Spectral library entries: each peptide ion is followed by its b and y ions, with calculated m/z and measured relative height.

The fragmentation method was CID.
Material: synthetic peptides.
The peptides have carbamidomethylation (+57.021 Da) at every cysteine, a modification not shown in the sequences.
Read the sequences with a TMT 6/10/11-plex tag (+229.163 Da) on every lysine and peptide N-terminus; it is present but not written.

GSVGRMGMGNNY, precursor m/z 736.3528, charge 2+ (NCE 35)
[287.192] 5 b1; [296.124] 2 y2
[374.224] 12 b2; [409.231] 2 b6^2
[437.742] 2 b7^2; [467.188] 2 y4
[473.292] 12 b3; [503.262] 6 b8^2
[530.314] 4 b4; [531.773] 4 b9^2
[588.794] 32 b10^2; [593.261] 5 y11^2
[598.229] 5 y5; [645.816] 63 b11^2
[655.250] 100 y6; [686.415] 10 b5
[786.291] 5 y7; [817.455] 5 b6
[874.477] 3 b7; [942.392] 2 y8
[999.414] 15 y9; [1005.517] 6 b8
[1062.539] 5 b9; [1098.482] 10 y10
[1176.582] 5 b10; [1185.514] 9 y11

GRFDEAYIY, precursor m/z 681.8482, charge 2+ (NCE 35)
[295.165] 5 y2; [353.198] 33 b4^2
[417.719] 18 b5^2; [443.293] 2 b2
[453.238] 18 b6^2; [534.769] 100 b7^2
[590.361] 2 b3; [591.311] 82 b8^2
[658.308] 2 y5; [705.388] 14 b4
[834.431] 3 b5; [905.468] 9 b6
[1068.531] 33 b7; [1181.615] 6 b8

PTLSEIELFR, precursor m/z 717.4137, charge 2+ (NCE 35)
[322.187] 4 y2; [428.271] 17 b2
[435.271] 51 y3; [541.355] 20 b3
[564.314] 6 y4; [628.387] 16 b4
[677.398] 55 y5; [757.429] 75 b5
[806.441] 11 y6; [870.513] 31 b6
[893.473] 40 y7; [999.556] 100 b7
[1006.557] 19 y8; [1107.604] 13 y9
[1112.640] 42 b8; [1259.708] 22 b9

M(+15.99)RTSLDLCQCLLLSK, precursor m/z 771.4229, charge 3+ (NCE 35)
[376.276] 32 y1; [377.206] 5 b1
[463.308] 63 y2; [475.252] 42 b6^2
[533.307] 5 b2; [576.392] 79 y3
[611.810] 11 b8^2; [675.839] 11 b9^2
[689.476] 63 y4; [721.386] 16 b4
[739.899] 26 y10^2; [755.854] 32 b10^2
[802.560] 16 y5; [812.396] 68 b11^2
[868.938] 100 b12^2; [925.480] 58 b13^2
[949.497] 11 b6; [962.591] 16 y6
[968.996] 21 b14^2; [1363.764] 21 y9